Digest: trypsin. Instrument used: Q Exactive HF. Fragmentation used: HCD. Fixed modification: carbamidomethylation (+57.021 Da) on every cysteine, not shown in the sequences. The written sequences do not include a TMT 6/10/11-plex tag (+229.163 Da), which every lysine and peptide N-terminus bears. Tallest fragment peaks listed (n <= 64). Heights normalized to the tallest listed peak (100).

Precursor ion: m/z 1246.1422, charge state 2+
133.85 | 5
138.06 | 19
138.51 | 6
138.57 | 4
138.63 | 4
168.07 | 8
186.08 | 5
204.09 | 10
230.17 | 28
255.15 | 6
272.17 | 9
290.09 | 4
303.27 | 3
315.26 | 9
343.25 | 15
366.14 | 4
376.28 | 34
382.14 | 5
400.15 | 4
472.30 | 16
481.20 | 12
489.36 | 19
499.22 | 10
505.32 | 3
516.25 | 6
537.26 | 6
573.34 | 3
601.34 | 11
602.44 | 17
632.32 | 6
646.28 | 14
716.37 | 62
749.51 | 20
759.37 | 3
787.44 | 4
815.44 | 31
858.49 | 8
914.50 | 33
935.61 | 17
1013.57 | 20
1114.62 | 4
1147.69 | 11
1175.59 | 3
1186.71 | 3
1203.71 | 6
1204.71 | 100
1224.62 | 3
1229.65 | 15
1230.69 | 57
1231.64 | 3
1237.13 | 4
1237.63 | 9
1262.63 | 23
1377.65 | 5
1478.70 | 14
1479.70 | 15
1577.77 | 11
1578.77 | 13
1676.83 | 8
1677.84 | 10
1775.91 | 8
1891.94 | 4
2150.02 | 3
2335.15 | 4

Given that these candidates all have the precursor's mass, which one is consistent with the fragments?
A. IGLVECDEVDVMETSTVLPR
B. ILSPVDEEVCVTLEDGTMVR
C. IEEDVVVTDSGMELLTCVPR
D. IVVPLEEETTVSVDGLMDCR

C

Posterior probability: 0.99
Explained peaks:
cleaved tag: 230.17
y2-NH3: 255.15
y2: 272.17
a1: 315.26
b1: 343.25
b2: 472.30
a3: 573.34
b3: 601.34
y5: 632.32
b4: 716.37
a5: 787.44
b5: 815.44
y7: 858.49
b6: 914.50
b7: 1013.57
b8: 1114.62
y10: 1175.59
b9: 1229.65
precursor-H2O^2: 1237.13
precursor-NH3^2: 1237.63
y11: 1262.63
y12: 1377.65
y13: 1478.70
y13+i: 1479.70
y14: 1577.77
y14+i: 1578.77
y15: 1676.83
y15+i: 1677.84
y16: 1775.91